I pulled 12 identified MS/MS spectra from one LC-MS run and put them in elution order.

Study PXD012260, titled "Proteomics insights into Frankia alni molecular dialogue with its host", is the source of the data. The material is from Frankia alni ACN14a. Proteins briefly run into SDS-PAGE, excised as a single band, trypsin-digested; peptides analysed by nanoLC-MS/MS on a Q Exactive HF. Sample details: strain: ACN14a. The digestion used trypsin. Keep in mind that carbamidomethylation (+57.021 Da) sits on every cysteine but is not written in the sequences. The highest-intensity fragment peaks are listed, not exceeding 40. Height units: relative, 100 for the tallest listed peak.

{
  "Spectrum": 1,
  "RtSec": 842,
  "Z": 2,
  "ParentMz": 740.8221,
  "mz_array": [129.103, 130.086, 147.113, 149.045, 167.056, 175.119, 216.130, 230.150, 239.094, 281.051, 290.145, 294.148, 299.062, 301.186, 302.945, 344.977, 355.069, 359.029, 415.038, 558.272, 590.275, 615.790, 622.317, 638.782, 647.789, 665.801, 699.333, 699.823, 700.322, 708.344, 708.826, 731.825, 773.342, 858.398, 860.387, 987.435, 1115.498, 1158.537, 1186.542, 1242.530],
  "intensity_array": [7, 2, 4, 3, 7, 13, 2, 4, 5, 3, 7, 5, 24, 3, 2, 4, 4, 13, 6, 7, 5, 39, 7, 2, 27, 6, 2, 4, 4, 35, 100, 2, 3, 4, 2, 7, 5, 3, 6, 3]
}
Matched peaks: 175.119 is y1, 290.145 is y2, 590.275 is y10 2+, 647.789 is y11 2+, 773.342 is b7, 558.272 is y10-CH4SO 2+, 615.790 is y11-CH4SO 2+, 638.782 is y11-H2O 2+, 1242.530 is b12-CH4SO, 708.826 is precursor-CH4SO 2+
Hits:
1. ADDRVSEAAM[+15.9949]EDR | 0.90
Protein's organism: Frankia alni
Probable co-eluting peptide: GDITRDEAEQAM[+15.9949]K (2+, m/z 740.34): 147.113 is y1, 294.148 is y2, 858.398 is b8, 987.435 is b9, 1115.498 is b10, 1186.542 is b11

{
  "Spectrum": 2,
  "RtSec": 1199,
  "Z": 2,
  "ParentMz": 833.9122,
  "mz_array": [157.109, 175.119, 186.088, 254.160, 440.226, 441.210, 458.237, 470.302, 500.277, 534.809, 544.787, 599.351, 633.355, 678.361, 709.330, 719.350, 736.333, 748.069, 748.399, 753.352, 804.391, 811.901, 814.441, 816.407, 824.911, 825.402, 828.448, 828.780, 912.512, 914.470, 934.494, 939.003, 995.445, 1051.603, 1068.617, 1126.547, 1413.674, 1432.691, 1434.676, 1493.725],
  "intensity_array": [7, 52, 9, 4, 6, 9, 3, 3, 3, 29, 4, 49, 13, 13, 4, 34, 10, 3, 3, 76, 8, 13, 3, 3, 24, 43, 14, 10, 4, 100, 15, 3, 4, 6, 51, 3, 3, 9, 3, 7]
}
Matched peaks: 175.119 is y1, 914.470 is y9, 1126.547 is y11, 1413.674 is y14, 254.160 is b2, 440.226 is b4, 753.352 is b7, 157.109 is y1-H2O, 736.333 is b7-NH3, 824.911 is precursor-H2O 2+, 825.402 is precursor-NH3 2+
Hits:
1. RPGETPDPAAAATQER | 0.90
Protein's organism: Frankia alni

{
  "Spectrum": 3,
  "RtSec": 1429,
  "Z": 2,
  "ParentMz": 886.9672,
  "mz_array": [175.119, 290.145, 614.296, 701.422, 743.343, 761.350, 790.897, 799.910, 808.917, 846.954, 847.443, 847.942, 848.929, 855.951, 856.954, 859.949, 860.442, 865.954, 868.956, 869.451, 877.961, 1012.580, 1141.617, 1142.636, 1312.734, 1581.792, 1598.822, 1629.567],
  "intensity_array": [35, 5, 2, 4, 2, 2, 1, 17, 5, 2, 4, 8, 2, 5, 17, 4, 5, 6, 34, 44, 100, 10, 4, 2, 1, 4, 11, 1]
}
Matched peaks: 175.119 is y1, 290.145 is y2, 761.350 is y6, 1012.580 is b9, 1141.617 is b10, 1598.822 is b14, 799.910 is b14 2+, 614.296 is y5-H2O, 743.343 is y6-H2O, 1581.792 is b14-NH3, 790.897 is b14-H2O 2+, 877.961 is precursor-H2O 2+
Hits:
1. IATQLTLRDEGREDR | 0.90
Protein's organism: Frankia alni

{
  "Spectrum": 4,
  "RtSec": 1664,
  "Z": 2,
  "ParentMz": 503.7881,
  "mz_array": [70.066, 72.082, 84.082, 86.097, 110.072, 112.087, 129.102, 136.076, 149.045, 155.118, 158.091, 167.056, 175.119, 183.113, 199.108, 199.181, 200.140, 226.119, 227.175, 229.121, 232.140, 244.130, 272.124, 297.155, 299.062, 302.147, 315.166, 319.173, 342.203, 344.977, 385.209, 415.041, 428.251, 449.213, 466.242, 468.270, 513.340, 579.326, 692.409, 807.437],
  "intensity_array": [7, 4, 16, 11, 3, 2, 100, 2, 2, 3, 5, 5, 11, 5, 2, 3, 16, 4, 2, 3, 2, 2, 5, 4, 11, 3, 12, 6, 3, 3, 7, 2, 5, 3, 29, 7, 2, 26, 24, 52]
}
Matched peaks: 175.119 is y1, 232.140 is y2, 319.173 is y3, 466.242 is y4, 579.326 is y5, 692.409 is y6, 807.437 is y7, 468.270 is y8 2+, 200.140 is b2, 315.166 is b3, 428.251 is b4, 158.091 is y1-NH3, 302.147 is y3-NH3, 449.213 is y4-NH3, 183.113 is b2-NH3, 297.155 is b3-H2O, 199.181 is int. LI-CO, 227.175 is int. LI, 244.130 is int. KD, 342.203 is int. DLI, 84.082 is imm K-NH3, 86.097 is imm L/I, 112.087 is imm R-NH3
Hits:
1. AKDLIFSGR | 0.99
Protein's organism: Frankia alni

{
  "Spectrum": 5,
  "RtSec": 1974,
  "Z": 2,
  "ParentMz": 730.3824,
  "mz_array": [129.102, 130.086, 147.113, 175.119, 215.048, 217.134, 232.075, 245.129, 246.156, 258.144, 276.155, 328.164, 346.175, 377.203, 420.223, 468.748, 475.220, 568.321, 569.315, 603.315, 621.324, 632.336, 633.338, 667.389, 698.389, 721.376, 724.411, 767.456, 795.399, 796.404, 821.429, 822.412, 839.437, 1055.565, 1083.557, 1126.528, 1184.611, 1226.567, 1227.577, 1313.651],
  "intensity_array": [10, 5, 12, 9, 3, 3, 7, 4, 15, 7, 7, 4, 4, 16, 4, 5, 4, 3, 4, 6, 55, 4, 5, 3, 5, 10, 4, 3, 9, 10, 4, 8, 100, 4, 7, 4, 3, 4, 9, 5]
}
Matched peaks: 147.113 is y1, 276.155 is y2, 377.203 is y3, 621.324 is y5, 568.321 is b5, 667.389 is b6, 724.411 is b7, 839.437 is b8, 420.223 is b8 2+, 468.748 is b9 2+, 1083.557 is b10, 1184.611 is b11, 1313.651 is b12, 129.102 is y1-H2O, 130.086 is y1-NH3, 258.144 is y2-H2O, 603.315 is y5-H2O, 821.429 is b8-H2O, 822.412 is b8-NH3, 1055.565 is a10, 721.376 is precursor-H2O 2+, 217.134 is int. PF-CO, 245.129 is int. PF, 328.164 is int. PFT-H2O, 346.175 is int. PFT, 475.220 is int. PFTE
Hits:
1. RPSVQVGDPFTEK | 0.99
Protein's organism: Frankia alni

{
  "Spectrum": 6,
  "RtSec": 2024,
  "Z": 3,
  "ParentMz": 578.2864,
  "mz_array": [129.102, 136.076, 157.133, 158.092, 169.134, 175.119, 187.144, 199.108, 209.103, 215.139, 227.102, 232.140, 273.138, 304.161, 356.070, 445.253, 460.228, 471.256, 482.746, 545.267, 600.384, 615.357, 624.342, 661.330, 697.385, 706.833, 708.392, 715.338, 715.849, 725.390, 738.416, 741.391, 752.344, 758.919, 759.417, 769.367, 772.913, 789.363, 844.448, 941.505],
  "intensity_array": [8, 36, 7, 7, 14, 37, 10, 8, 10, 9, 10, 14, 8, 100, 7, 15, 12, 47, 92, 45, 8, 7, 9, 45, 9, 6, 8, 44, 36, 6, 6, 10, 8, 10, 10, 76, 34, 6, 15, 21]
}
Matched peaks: 175.119 is y1, 304.161 is y2, 482.746 is y7 2+, 769.367 is b7, 158.092 is y1-NH3, 752.344 is b7-NH3, 706.833 is b12-NH3 2+
Hits:
1. RMTAPPDLREFDER | 0.90
Protein's organism: Frankia alni

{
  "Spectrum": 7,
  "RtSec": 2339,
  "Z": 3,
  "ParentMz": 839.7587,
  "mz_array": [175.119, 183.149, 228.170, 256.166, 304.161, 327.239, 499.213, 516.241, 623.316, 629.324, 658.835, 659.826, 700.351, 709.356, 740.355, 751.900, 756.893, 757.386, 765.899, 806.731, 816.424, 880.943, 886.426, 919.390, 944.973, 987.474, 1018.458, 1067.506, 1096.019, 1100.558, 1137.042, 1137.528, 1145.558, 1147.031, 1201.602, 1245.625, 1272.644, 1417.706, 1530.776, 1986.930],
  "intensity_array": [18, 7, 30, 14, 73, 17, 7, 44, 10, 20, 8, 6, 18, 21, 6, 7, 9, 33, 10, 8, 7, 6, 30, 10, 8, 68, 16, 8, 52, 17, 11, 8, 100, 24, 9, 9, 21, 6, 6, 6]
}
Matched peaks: 175.119 is y1, 304.161 is y2, 516.241 is y4, 629.324 is y5, 757.386 is y6, 886.426 is y7, 987.474 is y8, 1100.558 is y9, 1201.602 is y10, 1272.644 is y11, 1067.506 is y18 2+, 1096.019 is y19 2+, 1145.558 is y20 2+, 806.731 is y21 3+, 228.170 is b2, 327.239 is b3, 1245.625 is b11, 623.316 is b11 2+, 658.835 is b12 2+, 1417.706 is b13, 709.356 is b13 2+, 765.899 is b14 2+, 816.424 is b15 2+, 880.943 is b16 2+, 944.973 is b17 2+, 499.213 is y4-NH3, 740.355 is y6-NH3, 1137.042 is y20-NH3 2+, 700.351 is b13-H2O 2+, 756.893 is b14-H2O 2+
Hits:
1. VKVGGQEREFDATITEQLPDER | 0.99
Protein's organism: Frankia alni

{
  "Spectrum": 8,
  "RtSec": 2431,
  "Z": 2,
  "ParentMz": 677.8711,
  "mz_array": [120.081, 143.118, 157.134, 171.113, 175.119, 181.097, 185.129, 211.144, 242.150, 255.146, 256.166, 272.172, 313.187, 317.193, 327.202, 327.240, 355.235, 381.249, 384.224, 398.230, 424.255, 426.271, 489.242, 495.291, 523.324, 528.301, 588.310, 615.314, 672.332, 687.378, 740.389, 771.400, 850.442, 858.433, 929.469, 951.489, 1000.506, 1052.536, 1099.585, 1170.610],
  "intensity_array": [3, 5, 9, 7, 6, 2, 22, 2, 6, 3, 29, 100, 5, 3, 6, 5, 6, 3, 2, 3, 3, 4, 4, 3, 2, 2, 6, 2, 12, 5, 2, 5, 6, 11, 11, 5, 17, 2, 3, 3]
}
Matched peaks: 175.119 is y1, 272.172 is y2, 615.314 is y5, 672.332 is y6, 771.400 is y7, 858.433 is y8, 929.469 is y9, 1000.506 is y10, 1099.585 is y11, 1170.610 is y12, 185.129 is b2, 256.166 is b3, 355.235 is b4, 426.271 is b5, 255.146 is y2-NH3, 157.134 is a2, 327.240 is a4, 143.118 is int. AV-CO, 171.113 is int. AV, 242.150 is int. AVA, 313.187 is int. AVAA
Hits:
1. ALAVAASVGEVDPR | 0.99
Protein's organism: Frankia alni
Probable co-eluting peptide: FGPTTYVVGDAAR (2+, m/z 677.34): 317.193 is y3, 489.242 is y5, 588.310 is y6, 687.378 is y7, 850.442 is y8, 951.489 is y9, 1052.536 is y10

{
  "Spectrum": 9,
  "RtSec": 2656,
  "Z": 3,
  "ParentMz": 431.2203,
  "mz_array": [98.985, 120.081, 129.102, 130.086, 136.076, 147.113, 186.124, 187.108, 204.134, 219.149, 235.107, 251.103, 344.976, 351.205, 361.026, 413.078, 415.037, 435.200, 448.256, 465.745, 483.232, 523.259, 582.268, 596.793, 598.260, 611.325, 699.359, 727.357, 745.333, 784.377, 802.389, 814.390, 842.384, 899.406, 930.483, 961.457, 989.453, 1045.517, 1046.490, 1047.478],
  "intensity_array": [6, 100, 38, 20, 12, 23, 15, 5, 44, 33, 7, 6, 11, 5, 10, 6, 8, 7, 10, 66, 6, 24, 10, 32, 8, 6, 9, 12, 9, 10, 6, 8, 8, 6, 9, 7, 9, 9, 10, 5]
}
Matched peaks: 147.113 is y1, 204.134 is y2, 351.205 is y3, 448.256 is y4, 611.325 is y5, 930.483 is y7, 465.745 is y7 2+, 1045.517 is y8, 523.259 is y8 2+, 596.793 is y9 2+, 129.102 is y1-H2O, 130.086 is y1-NH3, 186.124 is y2-H2O, 187.108 is y2-NH3, 219.149 is a2, 435.200 is int. DYR, 483.232 is int. YRY, 582.268 is int. FDYR, 598.260 is int. DYRY, 120.081 is imm F, 136.076 is imm Y
Hits:
1. VFDYRYPFGK | 0.99
Protein's organism: Frankia alni

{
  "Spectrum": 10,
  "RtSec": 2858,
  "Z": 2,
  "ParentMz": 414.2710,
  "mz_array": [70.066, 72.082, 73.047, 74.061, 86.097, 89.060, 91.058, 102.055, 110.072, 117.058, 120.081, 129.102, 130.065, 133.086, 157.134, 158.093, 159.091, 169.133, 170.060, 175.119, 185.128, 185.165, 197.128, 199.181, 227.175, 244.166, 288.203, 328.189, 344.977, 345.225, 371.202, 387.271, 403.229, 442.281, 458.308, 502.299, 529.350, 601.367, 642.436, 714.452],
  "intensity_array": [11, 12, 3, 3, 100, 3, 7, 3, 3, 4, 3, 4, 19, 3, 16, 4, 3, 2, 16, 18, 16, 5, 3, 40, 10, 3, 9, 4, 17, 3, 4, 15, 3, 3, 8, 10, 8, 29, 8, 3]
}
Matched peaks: 175.119 is y1, 387.271 is y3, 502.299 is y4, 601.367 is y5, 714.452 is y6, 227.175 is b2, 158.093 is y1-NH3, 199.181 is a2, 328.189 is int. IVD, 72.082 is imm V, 86.097 is imm L/I
Hits:
1. LIVDLVR | 0.95

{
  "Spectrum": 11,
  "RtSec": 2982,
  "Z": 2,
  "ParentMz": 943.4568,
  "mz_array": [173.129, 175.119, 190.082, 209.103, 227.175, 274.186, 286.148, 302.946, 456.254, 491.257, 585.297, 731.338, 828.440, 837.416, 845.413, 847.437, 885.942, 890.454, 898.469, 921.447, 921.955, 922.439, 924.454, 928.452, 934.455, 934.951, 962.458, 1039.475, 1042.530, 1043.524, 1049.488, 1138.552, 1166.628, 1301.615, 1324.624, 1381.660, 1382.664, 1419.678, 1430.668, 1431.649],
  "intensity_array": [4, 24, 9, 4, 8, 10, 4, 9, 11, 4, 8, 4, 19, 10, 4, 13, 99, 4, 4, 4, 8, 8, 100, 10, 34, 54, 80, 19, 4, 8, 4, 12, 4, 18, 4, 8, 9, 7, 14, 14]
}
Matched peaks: 175.119 is y1, 491.257 is y5, 837.416 is y8, 924.454 is y9, 1039.475 is y10, 1138.552 is y11, 1301.615 is y12, 1430.668 is y13, 885.942 is y16 2+, 456.254 is b4, 585.297 is b5, 847.437 is b7, 962.458 is b8, 1049.488 is b9, 1324.624 is b11, 286.148 is y3-NH3, 731.338 is b6-NH3, 934.455 is precursor-H2O 2+, 934.951 is precursor-NH3 2+
Hits:
1. DALREYVDSFQATSAGR | 0.99
Protein's organism: Frankia alni

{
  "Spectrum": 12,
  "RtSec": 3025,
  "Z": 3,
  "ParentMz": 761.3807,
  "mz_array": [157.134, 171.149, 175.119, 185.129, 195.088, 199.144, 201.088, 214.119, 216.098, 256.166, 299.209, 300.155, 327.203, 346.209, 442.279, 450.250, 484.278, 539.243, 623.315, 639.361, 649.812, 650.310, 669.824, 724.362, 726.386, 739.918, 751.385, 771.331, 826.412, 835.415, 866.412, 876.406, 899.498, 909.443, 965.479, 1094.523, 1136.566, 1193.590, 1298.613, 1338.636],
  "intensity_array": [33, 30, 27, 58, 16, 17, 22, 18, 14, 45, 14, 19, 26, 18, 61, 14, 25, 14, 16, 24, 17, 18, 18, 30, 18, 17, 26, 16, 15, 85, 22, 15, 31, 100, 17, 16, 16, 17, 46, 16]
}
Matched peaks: 346.209 is y4, 623.315 is y6, 724.362 is y7, 909.443 is y9, 1136.566 is y11, 1193.590 is y12, 199.144 is b2, 171.149 is a2
Hits:
1. VVNTSSPSGLFGNIGQTNYGAAK | 0.90
Protein's organism: Frankia alni
Probable co-eluting peptide: LAAALEEDAVGFEVDGHDPVAR (3+, m/z 761.04): 175.119 is y1, 185.129 is b2, 256.166 is b3, 327.203 is b4, 442.279 is y4, 751.385 is y7, 866.412 is y8, 965.479 is y9, 1094.523 is y10, 1298.613 is y12